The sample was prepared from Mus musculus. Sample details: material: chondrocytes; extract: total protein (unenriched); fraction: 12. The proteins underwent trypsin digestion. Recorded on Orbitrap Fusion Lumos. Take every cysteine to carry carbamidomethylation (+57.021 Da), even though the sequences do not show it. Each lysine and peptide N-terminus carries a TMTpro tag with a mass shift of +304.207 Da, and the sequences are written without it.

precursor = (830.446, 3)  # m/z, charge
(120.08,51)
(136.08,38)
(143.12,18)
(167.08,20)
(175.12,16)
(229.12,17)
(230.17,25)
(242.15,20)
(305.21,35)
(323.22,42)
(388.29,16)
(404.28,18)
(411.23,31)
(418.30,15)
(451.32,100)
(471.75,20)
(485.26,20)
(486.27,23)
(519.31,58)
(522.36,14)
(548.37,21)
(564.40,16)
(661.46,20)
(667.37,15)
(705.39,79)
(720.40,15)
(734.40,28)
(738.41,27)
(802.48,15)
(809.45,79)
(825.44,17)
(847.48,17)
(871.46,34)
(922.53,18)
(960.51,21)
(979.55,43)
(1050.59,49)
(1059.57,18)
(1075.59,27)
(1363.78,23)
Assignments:
| m/z | ion |
|---|---|
| 120.08 | imm(F) |
| 136.08 | imm(Y) |
| 242.15 | AIG internal |
| 305.21 | whole tag |
| 667.37 | b3+ |
| 720.40 | b4-H2O+ |
| 738.41 | b4+ |
| 809.45 | b5+ |
| 922.53 | b6+ |
| 979.55 | b7+ |
| 1050.59 | b8+ |
Putative peptide: FQSAAIGALQEASEAYLVGLF
Est. probability: 90%
Modified residues: only the fixed ones; Molecular formula: C109[13C]7H178N24[15N]2O34; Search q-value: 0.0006; Specificity: one end was not made by the enzyme